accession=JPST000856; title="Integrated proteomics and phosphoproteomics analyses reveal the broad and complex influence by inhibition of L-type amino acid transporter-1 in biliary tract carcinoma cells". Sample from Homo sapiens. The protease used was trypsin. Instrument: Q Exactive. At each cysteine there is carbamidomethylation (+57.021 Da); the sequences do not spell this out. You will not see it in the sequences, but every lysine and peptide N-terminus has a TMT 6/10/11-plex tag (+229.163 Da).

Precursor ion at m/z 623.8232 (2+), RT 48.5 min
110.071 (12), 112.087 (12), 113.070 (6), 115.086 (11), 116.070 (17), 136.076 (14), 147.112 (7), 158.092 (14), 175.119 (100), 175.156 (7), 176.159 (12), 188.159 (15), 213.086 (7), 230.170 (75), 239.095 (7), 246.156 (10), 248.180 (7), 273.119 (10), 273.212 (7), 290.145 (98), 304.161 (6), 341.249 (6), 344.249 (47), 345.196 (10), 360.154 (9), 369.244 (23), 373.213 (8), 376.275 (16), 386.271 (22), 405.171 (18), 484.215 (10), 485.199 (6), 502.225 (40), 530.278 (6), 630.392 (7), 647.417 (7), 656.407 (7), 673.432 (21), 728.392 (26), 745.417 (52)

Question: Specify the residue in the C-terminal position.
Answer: The residue is arginine (R).

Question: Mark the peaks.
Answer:
| m/z | ion |
|---|---|
| 175.119 | y1 |
| 290.145 | y2 |
| 230.170 | cleaved tag |
| 745.417 | b4 |
| 502.225 | y4 |
| 728.392 | b4-NH3 |
| 386.271 | b1 |
| 405.171 | y3 |
| 158.092 | y1-NH3 |
| 112.087 | imm. R-NH3 |
| 273.119 | y2-NH3 |
| 484.215 | y4-H2O |
| 360.154 | int PFD |
| 373.213 | b4(2+) |
| 630.392 | b3 |
| 213.086 | int DP |
| 485.199 | y4-NH3 |

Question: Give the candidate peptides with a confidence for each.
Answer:
1) RPFDPN(deam)DR [secure]